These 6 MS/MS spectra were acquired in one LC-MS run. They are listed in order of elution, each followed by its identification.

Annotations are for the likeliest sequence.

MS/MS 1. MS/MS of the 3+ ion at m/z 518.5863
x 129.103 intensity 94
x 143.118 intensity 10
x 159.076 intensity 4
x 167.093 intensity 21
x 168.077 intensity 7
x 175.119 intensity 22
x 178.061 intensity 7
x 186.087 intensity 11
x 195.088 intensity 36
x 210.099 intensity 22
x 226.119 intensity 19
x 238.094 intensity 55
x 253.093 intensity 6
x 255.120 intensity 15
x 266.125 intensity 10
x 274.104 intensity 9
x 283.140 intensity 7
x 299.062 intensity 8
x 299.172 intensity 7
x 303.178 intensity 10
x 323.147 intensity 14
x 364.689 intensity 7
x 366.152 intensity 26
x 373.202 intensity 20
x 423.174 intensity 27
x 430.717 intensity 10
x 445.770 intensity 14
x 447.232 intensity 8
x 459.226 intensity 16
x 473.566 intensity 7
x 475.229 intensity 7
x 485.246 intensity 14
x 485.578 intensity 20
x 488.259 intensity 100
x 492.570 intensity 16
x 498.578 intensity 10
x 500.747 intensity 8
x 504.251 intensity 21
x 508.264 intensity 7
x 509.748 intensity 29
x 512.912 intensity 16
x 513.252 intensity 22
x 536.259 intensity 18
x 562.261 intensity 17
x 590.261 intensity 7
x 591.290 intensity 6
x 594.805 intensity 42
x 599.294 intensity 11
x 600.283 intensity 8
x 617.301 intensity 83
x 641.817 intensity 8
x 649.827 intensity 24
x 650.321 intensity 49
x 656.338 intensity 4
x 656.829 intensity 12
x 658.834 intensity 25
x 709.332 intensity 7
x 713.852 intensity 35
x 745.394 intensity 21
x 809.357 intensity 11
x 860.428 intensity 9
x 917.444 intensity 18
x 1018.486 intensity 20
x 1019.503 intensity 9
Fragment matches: 175.12 y1 +R, 303.18 y2 +Q, 488.26 y4 +GQ, 617.30 y5 +E, 745.39 y6 +K, 373.20 y6²⁺, 860.43 y7 +D, 430.72 y7²⁺, 917.44 y8 +G, 459.23 y8²⁺, 1018.49 y9 +T, 509.75 y9²⁺, 594.81 y11²⁺ +GI, 658.83 y12²⁺ +Q, 485.25 y13³⁺ +H, 238.09 b2 +[Carbamyl]-GH, 366.15 b3 +Q, 423.17 b4 +G, 536.26 b5 +I, 809.36 b8 +TGD, 562.26 b11²⁺ +KEG, 599.29 y5-H2O, 364.69 y6-NH3²⁺, 500.75 y9-H2O²⁺, 649.83 y12-H2O²⁺, 650.32 y12-NH3²⁺, 210.10 a2, 508.26 a5, 512.91 prec-NH3³⁺, 159.08 int. TG, 186.09 int. QG, 266.13 int. HQ, 274.10 int. TGD, 299.17 int. QGI, 323.15 int. HQG, 485.58 y13³⁺+i
Shortlist: {"[Carbamyl]-GHQGITGDKEGQQR": "85%"}

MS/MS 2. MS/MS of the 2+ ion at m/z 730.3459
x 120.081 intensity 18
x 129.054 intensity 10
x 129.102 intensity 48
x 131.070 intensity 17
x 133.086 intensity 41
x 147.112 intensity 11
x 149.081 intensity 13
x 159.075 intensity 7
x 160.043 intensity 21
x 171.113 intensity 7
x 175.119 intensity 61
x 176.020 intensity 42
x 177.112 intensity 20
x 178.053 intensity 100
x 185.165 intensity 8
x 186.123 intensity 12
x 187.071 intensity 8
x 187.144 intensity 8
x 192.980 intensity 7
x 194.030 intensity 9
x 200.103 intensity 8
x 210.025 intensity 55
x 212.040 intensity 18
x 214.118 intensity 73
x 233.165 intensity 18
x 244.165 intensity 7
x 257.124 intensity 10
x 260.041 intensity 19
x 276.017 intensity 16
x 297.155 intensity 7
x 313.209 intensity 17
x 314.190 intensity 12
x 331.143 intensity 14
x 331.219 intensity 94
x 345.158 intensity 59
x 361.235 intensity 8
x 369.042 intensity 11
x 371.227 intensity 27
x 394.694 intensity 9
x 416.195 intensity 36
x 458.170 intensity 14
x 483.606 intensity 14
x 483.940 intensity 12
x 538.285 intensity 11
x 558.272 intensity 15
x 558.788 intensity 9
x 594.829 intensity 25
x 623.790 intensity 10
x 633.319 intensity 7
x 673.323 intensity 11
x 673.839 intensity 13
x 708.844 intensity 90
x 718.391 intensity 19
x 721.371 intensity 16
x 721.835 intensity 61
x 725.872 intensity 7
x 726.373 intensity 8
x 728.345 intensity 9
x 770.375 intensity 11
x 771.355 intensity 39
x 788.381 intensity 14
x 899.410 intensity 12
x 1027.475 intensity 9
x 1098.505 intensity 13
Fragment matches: 175.12 y1 +R, 331.22 y2 +R, 788.38 y6, 394.69 y6²⁺, 558.27 y9²⁺ +AQQ, 623.79 y10²⁺ +M, 673.32 y11²⁺ +V, 214.12 b2 +[Carbamyl]-AV, 345.16 b3 +M, 416.20 b4 +A, 313.21 y2-H2O, 314.19 y2-NH3, 770.38 y6-H2O, 771.36 y6-NH3, 899.41 y7-NH3, 1027.48 y8-NH3, 1098.51 y9-NH3, 186.12 a2, 721.84 prec-NH3²⁺, 331.14 int. MAQ, 458.17 int. PNMD
Shortlist: {"[Carbamyl]-AVMAQQPNMDRR": "90%"}

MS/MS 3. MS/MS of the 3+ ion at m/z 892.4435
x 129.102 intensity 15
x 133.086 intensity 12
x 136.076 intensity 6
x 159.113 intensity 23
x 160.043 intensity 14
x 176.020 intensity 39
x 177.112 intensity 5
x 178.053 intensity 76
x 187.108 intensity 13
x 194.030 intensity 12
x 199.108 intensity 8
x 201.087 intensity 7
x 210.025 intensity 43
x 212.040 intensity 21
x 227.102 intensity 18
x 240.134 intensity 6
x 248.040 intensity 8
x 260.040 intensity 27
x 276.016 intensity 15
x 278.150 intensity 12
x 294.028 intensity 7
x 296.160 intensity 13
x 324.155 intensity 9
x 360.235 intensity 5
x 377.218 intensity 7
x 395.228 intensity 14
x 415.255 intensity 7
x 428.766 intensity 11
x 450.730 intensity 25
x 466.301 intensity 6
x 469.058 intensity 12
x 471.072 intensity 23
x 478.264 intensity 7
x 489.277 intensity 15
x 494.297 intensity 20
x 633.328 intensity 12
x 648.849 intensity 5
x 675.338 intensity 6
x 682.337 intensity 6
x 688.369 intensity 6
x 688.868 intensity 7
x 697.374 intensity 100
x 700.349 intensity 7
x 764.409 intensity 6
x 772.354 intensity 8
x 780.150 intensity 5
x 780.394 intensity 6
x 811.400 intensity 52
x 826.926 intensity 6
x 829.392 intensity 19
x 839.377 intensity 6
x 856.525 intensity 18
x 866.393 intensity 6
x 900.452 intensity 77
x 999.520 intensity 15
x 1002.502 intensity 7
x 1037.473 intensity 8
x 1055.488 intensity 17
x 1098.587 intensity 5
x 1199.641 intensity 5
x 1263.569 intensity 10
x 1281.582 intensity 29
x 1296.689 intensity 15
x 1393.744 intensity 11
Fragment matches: 360.24 y3 +GRK, 489.28 y4 +E, 675.34 y6 +AD, 900.45 y8 +PQ, 450.73 y8²⁺, 999.52 y9 +V, 1098.59 y10 +V, 1199.64 y11 +T, 1296.69 y12 +P, 648.85 y12²⁺, 1393.74 y13 +P, 697.37 y13²⁺, 201.09 b2 +EA, 700.35 b6, 829.39 b7 +E, 1055.49 b9 +PE, 1281.58 b11 +PE, 129.10 y1-H2O, 688.37 y13-H2O²⁺, 688.87 y13-NH3²⁺, 296.16 b3-H2O, 682.34 b6-H2O, 1037.47 b9-H2O, 1263.57 b11-H2O, 324.16 int. PEP, 395.23 int. PPTV, 494.30 int. PPTVV
Shortlist: {"EALEKEEPEPEPPTVVPQADEGRK selected as M+1": "99%"}

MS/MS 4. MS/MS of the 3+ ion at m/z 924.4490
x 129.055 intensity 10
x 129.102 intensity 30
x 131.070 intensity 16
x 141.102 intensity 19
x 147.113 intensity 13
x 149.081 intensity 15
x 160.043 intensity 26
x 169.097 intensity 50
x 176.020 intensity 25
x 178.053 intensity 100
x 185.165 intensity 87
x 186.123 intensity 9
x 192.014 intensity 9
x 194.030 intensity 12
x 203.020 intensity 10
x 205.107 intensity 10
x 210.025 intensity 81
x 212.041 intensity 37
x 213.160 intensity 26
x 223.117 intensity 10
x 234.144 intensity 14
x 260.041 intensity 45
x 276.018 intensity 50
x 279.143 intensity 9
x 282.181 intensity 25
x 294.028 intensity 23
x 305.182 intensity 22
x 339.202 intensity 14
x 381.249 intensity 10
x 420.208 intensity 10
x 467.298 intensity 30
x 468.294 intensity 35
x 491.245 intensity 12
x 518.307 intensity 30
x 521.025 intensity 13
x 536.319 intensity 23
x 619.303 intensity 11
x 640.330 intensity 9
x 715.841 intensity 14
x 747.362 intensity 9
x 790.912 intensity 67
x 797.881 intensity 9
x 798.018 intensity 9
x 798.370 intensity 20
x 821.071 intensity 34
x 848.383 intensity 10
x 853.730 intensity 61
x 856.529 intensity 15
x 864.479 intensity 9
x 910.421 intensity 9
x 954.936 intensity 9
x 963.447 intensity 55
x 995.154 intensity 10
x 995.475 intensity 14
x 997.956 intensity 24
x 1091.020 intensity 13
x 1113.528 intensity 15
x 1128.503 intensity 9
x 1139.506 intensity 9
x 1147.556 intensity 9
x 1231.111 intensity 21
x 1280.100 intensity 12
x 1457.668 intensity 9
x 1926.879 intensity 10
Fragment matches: 147.11 y1 +K, 234.14 y2 +S, 305.18 y3 +A, 420.21 y4 +D, 491.25 y5 +A, 619.30 y6 +Q, 747.36 y7 +Q, 910.42 y8 +Y, 1457.67 y13, 963.45 y17²⁺, 1139.51 y20²⁺ +GKS[Phospho], 1280.10 y23²⁺ +PAL, 853.73 y23³⁺, 213.16 b2 +VI, 381.25 b4 +PA, 129.10 y1-H2O, 954.94 y17-NH3²⁺, 997.96 y18-H3PO4²⁺, 1231.11 y23-H3PO4²⁺, 185.17 a2, 282.18 int. IPA, 339.20 int. PALG, 467.30 int. PALGK
Shortlist: {"VIPALGKS[Phospho]PPHHSGFQQYQQADASK": "98%"}

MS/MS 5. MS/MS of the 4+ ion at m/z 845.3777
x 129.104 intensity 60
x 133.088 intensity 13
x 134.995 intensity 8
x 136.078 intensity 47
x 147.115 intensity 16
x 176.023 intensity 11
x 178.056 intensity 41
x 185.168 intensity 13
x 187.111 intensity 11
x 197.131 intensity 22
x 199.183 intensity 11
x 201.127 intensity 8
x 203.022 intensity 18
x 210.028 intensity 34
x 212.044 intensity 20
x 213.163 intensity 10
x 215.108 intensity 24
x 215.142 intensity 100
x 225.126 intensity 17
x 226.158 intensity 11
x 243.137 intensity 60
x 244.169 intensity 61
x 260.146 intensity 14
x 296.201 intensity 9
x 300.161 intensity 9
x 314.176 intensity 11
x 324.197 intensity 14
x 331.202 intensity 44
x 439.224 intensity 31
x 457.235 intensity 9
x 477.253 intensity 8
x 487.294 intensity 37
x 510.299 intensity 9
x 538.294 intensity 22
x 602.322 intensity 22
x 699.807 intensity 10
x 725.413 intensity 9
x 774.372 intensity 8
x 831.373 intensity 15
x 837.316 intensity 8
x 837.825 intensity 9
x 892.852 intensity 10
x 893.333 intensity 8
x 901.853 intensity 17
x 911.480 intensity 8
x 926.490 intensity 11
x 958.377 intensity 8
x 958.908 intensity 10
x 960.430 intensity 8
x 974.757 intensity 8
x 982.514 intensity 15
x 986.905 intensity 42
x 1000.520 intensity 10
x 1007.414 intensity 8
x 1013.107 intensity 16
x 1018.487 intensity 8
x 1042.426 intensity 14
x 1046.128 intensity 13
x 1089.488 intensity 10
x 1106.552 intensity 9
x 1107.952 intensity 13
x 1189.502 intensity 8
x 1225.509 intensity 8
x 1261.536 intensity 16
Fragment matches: 147.12 y1 +K, 244.17 y2 +P, 331.20 y3 +S, 487.29 y5 +GV, 602.32 y6 +D, 774.37 y8 +GD, 960.43 y10 +EG, 1089.49 y11 +E, 1261.54 y13 +GD, 699.81 y14²⁺ +H, 901.85 y17²⁺ +EC[Carbamidomethyl]D, 986.91 y19²⁺ +GL, 1107.95 y21²⁺ +NQ, 1189.50 y22²⁺ +Y, 243.14 b2 +EL, 457.24 b4 +VD, 1000.52 b9, 129.10 y1-H2O, 226.16 y2-H2O, 314.18 y3-NH3, 892.85 y17-H2O²⁺, 893.33 y17-NH3²⁺, 1042.43 y20-NH3²⁺, 225.13 b2-H2O, 324.20 b3-H2O, 439.22 b4-H2O, 538.29 b5-H2O, 911.48 b8-H2O, 982.51 b9-H2O, 215.14 a2, 185.17 int. LV-CO, 187.11 int. VS, 213.16 int. LV, 260.15 int. MK, 300.16 int. GLE, 477.25 int. KNAY, 136.08 Y immonium
Shortlist: {"ELVDVMKNAYNQGLEC[Carbamidomethyl]DHGDEEGGDDGVSPK selected as M+1": "95%"}

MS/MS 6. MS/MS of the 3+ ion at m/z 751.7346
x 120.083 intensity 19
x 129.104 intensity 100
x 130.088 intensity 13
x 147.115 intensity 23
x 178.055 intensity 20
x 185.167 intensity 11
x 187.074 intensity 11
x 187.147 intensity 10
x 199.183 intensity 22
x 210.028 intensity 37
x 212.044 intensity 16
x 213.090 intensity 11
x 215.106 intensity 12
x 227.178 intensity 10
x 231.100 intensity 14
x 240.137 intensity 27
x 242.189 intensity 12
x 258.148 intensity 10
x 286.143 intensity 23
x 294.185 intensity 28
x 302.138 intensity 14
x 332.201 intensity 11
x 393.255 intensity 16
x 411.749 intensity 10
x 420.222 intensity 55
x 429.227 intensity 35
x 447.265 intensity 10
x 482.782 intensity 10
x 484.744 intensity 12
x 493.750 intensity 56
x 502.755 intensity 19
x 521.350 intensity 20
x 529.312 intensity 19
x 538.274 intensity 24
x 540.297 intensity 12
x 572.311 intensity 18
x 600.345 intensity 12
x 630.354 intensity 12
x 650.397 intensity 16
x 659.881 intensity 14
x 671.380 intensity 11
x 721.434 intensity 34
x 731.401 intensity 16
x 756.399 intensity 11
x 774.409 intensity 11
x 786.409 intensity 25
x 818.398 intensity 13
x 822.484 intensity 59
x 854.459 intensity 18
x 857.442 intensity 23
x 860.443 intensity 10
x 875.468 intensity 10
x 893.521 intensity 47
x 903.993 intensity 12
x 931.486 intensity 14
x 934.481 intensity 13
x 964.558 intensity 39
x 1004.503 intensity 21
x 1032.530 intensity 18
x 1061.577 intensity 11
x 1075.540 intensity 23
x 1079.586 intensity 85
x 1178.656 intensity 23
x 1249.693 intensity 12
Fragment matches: 147.12 y1 +K, 294.19 y2 +F, 393.26 y3 +V, 521.35 y4 +K, 650.40 y5 +E, 721.43 y6 +A, 822.48 y7 +T, 411.75 y7²⁺, 893.52 y8 +A, 447.27 y8²⁺, 964.56 y9 +A, 482.78 y9²⁺, 1079.59 y10 +D, 540.30 y10²⁺, 1178.66 y11 +V, 1249.69 y12 +A, 934.48 y18²⁺, 258.15 b2 +[Carbamyl]-TL, 572.31 b5 +KGE, 774.41 b7 +TT, 1004.50 b9 +TE, 502.76 b9²⁺, 1075.54 b10 +A, 538.27 b10²⁺, 129.10 y1-H2O, 130.09 y1-NH3, 1061.58 y10-H2O, 240.14 b2-H2O, 756.40 b7-H2O, 857.44 b8-H2O, 429.23 b8-H2O²⁺, 493.75 b9-H2O²⁺, 187.07 int. GE, 213.09 int. ET-H2O, 215.11 int. VD, 231.10 int. ET, 242.19 int. LK, 286.14 int. AVD, 302.14 int. TEA, 120.08 F immonium
Shortlist: {"[Carbamyl]-TLKGETTTEAVDAATAEKVFK": "85%"}

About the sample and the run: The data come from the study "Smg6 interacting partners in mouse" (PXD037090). The material is from Mus musculus. Sample details: material: testis lysate; treatment: immunoprecipitation with anti-SMG7. Proteins were subjected to digestion with trypsin. Data were collected with HCD fragmentation on LTQ Orbitrap Elite.